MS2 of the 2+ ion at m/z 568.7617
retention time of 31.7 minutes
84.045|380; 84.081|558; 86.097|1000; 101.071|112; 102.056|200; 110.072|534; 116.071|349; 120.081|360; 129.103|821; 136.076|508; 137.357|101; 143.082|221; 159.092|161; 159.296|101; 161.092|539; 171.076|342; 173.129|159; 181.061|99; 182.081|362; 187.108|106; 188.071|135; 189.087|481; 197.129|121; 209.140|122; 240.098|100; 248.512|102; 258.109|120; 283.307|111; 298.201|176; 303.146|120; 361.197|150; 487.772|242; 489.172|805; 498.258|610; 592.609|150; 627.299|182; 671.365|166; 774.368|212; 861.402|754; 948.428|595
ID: STSSFEHRW (99%)
Mods: none
Elemental formula: C50H69N15O16
Precursor error: +3.7 ppm
Explained intensity: 45%
Cleavages seen: 6 of 8
Protein: Brefeldin A-inhibited guanine nucleotide-exchange protein 2 (ARFGEF2, Q9Y6D5)
Location: 489-497
Order taken from the database: S1-T2, R8-W9
Assigned peaks:
84.045|380 immonium E-H2O; 84.081|558 ?; 86.097|1000 ?; 101.071|112 ?; 102.056|200 immonium E; 110.072|534 immonium H; 116.071|349 ?; 120.081|360 immonium F; 129.103|821 ?; 136.076|508 ?; 137.357|101 ?; 143.082|221 ?; 159.092|161 immonium W; 159.296|101 ?; 161.092|539 a2; 171.076|342 b2-H2O; 173.129|159 ?; 181.061|99 ?; 182.081|362 ?; 187.108|106 ?; 188.071|135 ?; 189.087|481 b2; 197.129|121 ?; 209.140|122 ?; 240.098|100 ?; 248.512|102 ?; 258.109|120 b3-H2O; 283.307|111 ?; 298.201|176 ?; 303.146|120 ?; 361.197|150 y2; 487.772|242 ?; 489.172|805 ?; 498.258|610 y3; 592.609|150 ?; 627.299|182 y4; 671.365|166 ?; 774.368|212 y5; 861.402|754 y6; 948.428|595 y7

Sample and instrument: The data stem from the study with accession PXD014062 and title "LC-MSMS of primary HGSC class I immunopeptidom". Source organism: Homo sapiens. Survey of the MHC class I immunopeptidome of primary high-grade serous ovarian cancer tumors to find tumor-specific antigens, including those from non-exonic and aberrantly expressed sequences. Each tumor was analysed separately, with some tumors injected twice; there are no treatment or control groups. Sample details: material: ovarian tumor tissue; clinical group: high-grade serous ovarian carcinoma; extract: MHC class I immunoprecipitated peptides (W6/32). No protease was added before measurement. Mass spectrometer: Q Exactive HF.